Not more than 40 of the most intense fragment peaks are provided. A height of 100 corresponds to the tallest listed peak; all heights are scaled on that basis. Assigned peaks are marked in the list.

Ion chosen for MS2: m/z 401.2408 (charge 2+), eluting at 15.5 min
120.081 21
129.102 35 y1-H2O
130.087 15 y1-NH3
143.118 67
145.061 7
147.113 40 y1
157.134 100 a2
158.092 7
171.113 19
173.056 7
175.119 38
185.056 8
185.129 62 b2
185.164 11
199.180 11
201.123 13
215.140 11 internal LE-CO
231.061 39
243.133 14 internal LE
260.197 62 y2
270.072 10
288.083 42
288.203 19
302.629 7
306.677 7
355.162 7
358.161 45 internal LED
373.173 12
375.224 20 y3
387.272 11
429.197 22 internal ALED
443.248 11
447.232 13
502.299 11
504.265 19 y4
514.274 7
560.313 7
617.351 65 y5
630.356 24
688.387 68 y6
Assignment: LALEDIK (very strong, 98%)
Chemical formula: C36H64N8O12
Monoisotopic mass: 800.4644 Da
Error: +3.3 ppm
Share of listed intensity explained: 57%
Backbone bonds with an ion: 6 of 6
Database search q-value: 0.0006
Precursor neutral mass: 800.467 Da
Stretches of unproven order: none

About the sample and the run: In terms of species, the sample is from Brachypodium distachyon. Sample conditions: material: leaf; health: healthy; extract: co-immunoprecipitation eluate, in-gel trypsin digest. Protease: trypsin. Spectra from Q Exactive HF, fragmentation method HCD.